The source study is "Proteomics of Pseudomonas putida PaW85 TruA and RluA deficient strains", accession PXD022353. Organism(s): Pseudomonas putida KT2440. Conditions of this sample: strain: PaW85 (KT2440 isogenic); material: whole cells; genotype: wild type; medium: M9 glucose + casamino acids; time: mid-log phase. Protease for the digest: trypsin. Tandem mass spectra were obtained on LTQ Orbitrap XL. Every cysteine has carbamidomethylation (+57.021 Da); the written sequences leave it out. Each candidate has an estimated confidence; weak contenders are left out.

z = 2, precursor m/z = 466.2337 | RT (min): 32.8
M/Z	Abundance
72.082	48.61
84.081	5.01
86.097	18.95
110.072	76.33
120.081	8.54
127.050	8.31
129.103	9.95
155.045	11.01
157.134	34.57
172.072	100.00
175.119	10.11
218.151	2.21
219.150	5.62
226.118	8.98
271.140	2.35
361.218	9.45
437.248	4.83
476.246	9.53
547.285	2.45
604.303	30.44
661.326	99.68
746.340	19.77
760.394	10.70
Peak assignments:
172.07	b2
661.33	y7
72.08	imm(V)
604.30	y6
155.05	b2-NH3
760.39	y8
175.12	y1
476.25	y4
361.22	y3
547.29	y5
271.14	b3
Possible identities:
1. GNVGGADVSR [0.99]
PTMs: none | Elemental formula: C36H62N14O15 | Monoisotopic mass: 930.4519 Da | Precursor mass error: +1.0 ppm | Matched intensity: 62% | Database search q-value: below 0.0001 | Protein: ATP-dependent protease ATPase subunit HslU (hslU, Q88D27) | Protein positions: 265-274 | Neutral mass: 930.453 Da | Residues the ladder does not order: G1-N2, V8-S9